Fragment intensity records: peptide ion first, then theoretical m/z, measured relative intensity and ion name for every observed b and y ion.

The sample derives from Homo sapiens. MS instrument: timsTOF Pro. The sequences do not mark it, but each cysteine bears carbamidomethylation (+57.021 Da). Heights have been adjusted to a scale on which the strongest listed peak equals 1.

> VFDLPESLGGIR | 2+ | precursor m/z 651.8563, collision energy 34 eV
345.224; 0.53 "y3"
362.171; 1.00 "b3"
475.255; 0.63 "b4"
515.330; 0.71 "y5"
602.362; 0.42 "y6"
731.405; 0.52 "y7"
828.457; 0.73 "y8"
1056.568; 0.49 "y10"

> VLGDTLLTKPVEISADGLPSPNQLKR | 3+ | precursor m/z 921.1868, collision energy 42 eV
329.703; 0.41 "y5^2"
378.230; 0.44 "y6^2"
385.208; 0.43 "b4"
416.298; 0.10 "y3"
470.272; 0.52 "y8^2"
471.287; 0.24 "b9^2"
486.256; 0.31 "b5"
526.814; 0.39 "y9^2"
555.325; 0.20 "y10^2"
569.348; 0.11 "b11^2"
599.340; 0.11 "b6"
612.838; 0.42 "y11^2"
633.869; 0.34 "b12^2"
648.357; 0.25 "y12^2"
658.399; 0.15 "y5"
691.873; 0.17 "y13^2"
712.424; 0.21 "b7"
755.452; 0.11 "y6"
769.445; 0.47 "b15^2"
812.936; 0.15 "y15^2"
813.472; 0.23 "b8"
842.484; 0.16 "y7"
855.470; 0.25 "b17^2"
910.997; 0.16 "y17^2"
912.012; 0.38 "b18^2"
939.537; 1.00 "y8"
941.567; 0.26 "b9"
975.044; 0.20 "y18^2"
1025.568; 0.40 "y19^2"
1052.621; 0.08 "y9"
1082.110; 0.25 "y20^2"
1109.643; 0.07 "y10"
1137.688; 0.26 "b11"
1138.652; 0.22 "y21^2"
1224.670; 0.29 "y11"
1266.730; 0.18 "b12"
1275.200; 0.24 "y24^2"
1294.221; 0.38 "b25^2"
1295.707; 0.07 "y12"
1379.814; 0.13 "b13"
1382.739; 0.13 "y13"

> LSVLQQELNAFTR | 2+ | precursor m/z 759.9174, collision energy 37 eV
276.167; 0.47 "y2"
300.192; 1.00 "b3"
413.276; 0.27 "b4"
423.235; 0.65 "y3"
494.272; 0.51 "y4"
541.334; 0.20 "b5"
608.315; 0.64 "y5"
669.393; 0.38 "b6"
721.399; 0.67 "y6"
850.442; 0.39 "y7"
978.500; 0.47 "y8"
1106.559; 0.42 "y9"
1219.643; 0.37 "y10"
1318.711; 0.29 "y11"

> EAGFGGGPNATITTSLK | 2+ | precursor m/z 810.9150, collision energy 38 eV
258.108; 0.60 "b3"
260.197; 0.44 "y2"
347.229; 0.44 "y3"
405.177; 0.58 "b4"
448.277; 0.47 "y4"
462.198; 0.29 "b5"
519.220; 0.41 "b6"
549.324; 0.49 "y5"
576.241; 0.61 "b7"
662.408; 0.65 "y6"
673.294; 0.50 "b8"
763.456; 1.00 "y7"
787.337; 0.17 "b9"
834.493; 0.45 "y8"
858.374; 0.17 "b10"
948.536; 0.66 "y9"
959.422; 0.28 "b11"
1045.589; 0.36 "y10"
1072.506; 0.17 "b12"
1102.610; 0.92 "y11"
1159.632; 0.65 "y12"
1173.553; 0.15 "b13"
1216.653; 0.46 "y13"
1420.743; 0.40 "y15"
1474.717; 0.16 "b16"

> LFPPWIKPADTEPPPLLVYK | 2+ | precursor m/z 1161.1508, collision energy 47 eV
310.176; 0.25 "y2"
409.245; 0.83 "y3"
641.345; 0.65 "b5"
732.465; 0.21 "y6"
754.429; 0.21 "b6"
882.524; 0.63 "b7"
926.571; 0.50 "y8"
1055.614; 0.48 "y9"
1165.641; 0.30 "b10"
1395.731; 1.00 "b12"
1439.778; 0.27 "y13"
1567.873; 0.35 "y14"